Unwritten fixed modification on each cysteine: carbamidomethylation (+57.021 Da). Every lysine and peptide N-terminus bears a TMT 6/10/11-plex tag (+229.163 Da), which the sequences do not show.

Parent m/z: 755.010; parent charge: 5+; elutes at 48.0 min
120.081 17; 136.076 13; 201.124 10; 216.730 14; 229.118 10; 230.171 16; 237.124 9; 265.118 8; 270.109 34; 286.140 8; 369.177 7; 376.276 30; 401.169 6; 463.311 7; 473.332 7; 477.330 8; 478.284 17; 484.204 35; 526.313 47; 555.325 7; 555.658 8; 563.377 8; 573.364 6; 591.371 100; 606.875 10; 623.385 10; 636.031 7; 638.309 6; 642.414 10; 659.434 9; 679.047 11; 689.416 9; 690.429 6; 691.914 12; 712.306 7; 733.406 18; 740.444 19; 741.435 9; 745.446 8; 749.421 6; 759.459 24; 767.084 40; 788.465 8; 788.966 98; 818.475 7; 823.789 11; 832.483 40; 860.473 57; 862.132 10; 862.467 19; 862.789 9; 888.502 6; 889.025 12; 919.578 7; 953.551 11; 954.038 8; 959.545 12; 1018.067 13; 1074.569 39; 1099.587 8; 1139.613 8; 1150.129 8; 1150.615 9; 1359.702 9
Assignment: FTLPGDVDLDGITYEELSPPHKEPAQSK
Chance of being right: 0.99
Mods: only the fixed ones
Chemical formula: C162[13C]12H271N36[15N]3O53
Calculated monoisotopic mass: 3770.0023 Da
Explained intensity: 85%
Backbone bonds with an ion: 23 of 27
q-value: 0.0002
Source protein: NBAS subunit of NRZ tethering complex (Nbas, F1M0U5)
Location: 661-688
Taxon: Rattus norvegicus
Stretches of unproven order: F1-T2, P4-G5, P24-Q26
Interpreted peaks:
y1+	376.276
y2+	463.311
y5+	759.459
y6+	888.502
y7++	623.385
y8++	691.914
y9++	740.444
y10++	788.966
y10+++	526.313
y11++	832.483
y11+++	555.325
y12++	889.025
y13++	953.551
y13+++	636.031
y14++	1018.067
y14+++	679.047
y15+++	733.406
y16++	1150.129
y16+++	767.084
y18+++	823.789
y19+++	862.132
b2+	478.284
b3+	591.371
b5+	745.446
b6+	860.473
b7+	959.545
b8+	1074.569
b11+	1359.702
b3-H2O+	573.364
a3+	563.377
LS internal	201.124
DL internal	229.118
TY-CO internal	237.124
TY internal	265.118
PGD internal	270.109
LDG internal	286.140
PGDV internal	369.177
DLDG internal	401.169
PGDVD internal	484.204
PPHKE internal	818.475
F immonium	120.081
Y immonium	136.076
intact tag	230.171
y11+++ M+1	555.658
y19+++ M+1	862.467

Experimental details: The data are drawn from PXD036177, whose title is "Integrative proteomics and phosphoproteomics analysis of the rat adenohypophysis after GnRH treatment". The sample is from Rattus norvegicus. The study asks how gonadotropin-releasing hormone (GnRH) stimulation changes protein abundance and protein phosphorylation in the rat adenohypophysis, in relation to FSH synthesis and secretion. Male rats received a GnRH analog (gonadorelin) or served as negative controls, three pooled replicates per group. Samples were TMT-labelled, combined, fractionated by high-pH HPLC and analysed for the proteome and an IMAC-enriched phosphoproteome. The sample: material: adenohypophysis; multiplexed conditions: negative control and GnRH (gonadorelin) treated. Digestion enzyme: trypsin. Spectra were recorded on Q Exactive HF using HCD fragmentation.